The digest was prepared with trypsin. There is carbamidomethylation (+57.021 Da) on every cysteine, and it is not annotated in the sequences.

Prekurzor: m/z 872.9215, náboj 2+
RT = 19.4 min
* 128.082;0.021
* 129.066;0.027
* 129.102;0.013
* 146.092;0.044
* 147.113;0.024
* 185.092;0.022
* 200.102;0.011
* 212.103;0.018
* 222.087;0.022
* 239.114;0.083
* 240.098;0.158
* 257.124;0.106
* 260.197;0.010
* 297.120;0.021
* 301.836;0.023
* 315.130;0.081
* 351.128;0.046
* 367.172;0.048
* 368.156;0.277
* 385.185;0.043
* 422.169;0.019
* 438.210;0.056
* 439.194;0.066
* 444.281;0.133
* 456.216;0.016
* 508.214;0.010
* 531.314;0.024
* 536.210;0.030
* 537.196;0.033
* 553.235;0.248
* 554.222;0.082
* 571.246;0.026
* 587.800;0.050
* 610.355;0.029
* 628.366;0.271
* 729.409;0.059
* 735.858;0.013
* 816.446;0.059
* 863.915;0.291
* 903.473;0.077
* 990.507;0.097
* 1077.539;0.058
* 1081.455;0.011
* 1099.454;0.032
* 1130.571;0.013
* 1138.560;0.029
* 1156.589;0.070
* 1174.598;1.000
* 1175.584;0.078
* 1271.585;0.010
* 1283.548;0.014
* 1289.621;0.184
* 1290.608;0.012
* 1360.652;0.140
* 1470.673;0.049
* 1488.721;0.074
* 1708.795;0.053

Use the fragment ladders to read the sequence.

Precursor: m/z 872.9215; charge: 2+; neutral mass: 1743.828 Da.

y ladder, starting at 19.018 for water plus a proton, read from the C-terminus:
y1 147.113: +128.095 = K
y2 260.197: +113.084 = L/I
y4 444.281: +184.084 = a gap (could be P + S, in either order)
y5 531.314: +87.033 = S
y6 628.366: +97.052 = P
y7 729.409: +101.043 = T
y8 816.446: +87.037 = S
y9 903.473: +87.027 = S
y10 990.507: +87.034 = S
y11 1077.539: +87.032 = S
y12 1174.598: +97.059 = P
y13 1289.621: +115.023 = D
y14 1360.652: +71.031 = A
y15 1488.721: +128.069 = Q
Last y -> MH+ (whole peptide): 256.11 = maybe Q + Q

b series, read from the N-terminus, beginning at a proton (1.007):
b2 257.124: +256.117 = maybe Q + Q
b3 385.185: +128.061 = Q
b4 456.216: +71.031 = A
b5 571.246: +115.030 = D

Sequence with mass gaps: <256.117>QADPSSSSTPS<184.084>LK. Read L as L or I.

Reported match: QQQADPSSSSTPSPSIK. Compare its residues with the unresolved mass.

Gap 256.117 -> QQ (256.117)
Gap 184.084 -> PS (184.085)
The peptide's calculated mass is 1743.828 Da.

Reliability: very high
Labelled peaks:
147.113,y1
260.197,y2
444.281,y4
531.314,y5
628.366,y6
729.409,y7
816.446,y8
903.473,y9
990.507,y10
1077.539,y11
1174.598,y12
587.800,y12 2+
1289.621,y13
1360.652,y14
1488.721,y15
257.124,b2
385.185,b3
456.216,b4
571.246,b5
129.102,y1-H2O
610.355,y6-H2O
1156.589,y12-H2O
735.858,y15-H2O 2+
239.114,b2-H2O
240.098,b2-NH3
367.172,b3-H2O
368.156,b3-NH3
438.210,b4-H2O
439.194,b4-NH3
553.235,b5-H2O
554.222,b5-NH3
1099.454,b11-H2O
1283.548,b13-H2O
863.915,precursor-H2O 2+
185.092,internal PS
200.102,internal QA
315.130,internal QAD